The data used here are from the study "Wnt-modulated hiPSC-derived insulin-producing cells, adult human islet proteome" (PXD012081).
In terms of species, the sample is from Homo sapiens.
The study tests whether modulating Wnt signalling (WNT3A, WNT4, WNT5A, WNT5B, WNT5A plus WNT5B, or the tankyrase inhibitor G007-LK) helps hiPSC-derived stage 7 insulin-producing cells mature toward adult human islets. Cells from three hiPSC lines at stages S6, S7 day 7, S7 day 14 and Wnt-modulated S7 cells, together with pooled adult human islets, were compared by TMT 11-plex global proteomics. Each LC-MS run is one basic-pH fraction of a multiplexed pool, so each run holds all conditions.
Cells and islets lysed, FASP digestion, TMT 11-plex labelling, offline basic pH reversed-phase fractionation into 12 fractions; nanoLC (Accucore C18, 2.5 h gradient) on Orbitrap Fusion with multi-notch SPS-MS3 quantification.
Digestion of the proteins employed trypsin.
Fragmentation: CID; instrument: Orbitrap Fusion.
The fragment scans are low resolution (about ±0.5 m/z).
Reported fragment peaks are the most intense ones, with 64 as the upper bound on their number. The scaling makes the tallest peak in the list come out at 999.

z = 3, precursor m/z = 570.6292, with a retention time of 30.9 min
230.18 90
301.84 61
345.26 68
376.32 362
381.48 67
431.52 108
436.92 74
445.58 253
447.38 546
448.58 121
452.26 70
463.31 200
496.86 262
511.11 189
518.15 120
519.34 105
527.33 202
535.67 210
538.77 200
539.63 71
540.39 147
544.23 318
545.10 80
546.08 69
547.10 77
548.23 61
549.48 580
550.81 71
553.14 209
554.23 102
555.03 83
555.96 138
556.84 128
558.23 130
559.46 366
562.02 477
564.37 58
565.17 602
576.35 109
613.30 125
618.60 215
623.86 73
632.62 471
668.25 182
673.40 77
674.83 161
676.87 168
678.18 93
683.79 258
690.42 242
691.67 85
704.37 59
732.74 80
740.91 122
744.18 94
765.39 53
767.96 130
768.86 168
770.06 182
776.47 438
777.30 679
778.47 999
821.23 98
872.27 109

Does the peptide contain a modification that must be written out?
Yes. To report: a TMT 6/10/11-plex tag on the N-terminus and a TMT 6/10/11-plex tag on K10.

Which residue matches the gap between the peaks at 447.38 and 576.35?
The observed gap, 128.97, agrees with the residue mass of glutamate (E), 129.04.

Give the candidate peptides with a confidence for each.
(tmt)-DREMQMNEAK(tmt), probability 0.99

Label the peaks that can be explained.
y1	376.32
y2	447.38
y3	576.35
y4	690.42
b1	345.26
b4 2+	381.48
b5 2+	445.58
b6 2+	511.11
b8 2+	632.62
y4-NH3	673.40
b3-NH3	613.30

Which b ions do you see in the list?
b1, b4, b5, b6 and b8.

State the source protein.
Autophagy-related protein 16-1 (ATG16L1, Q676U5), residues 121 to 130.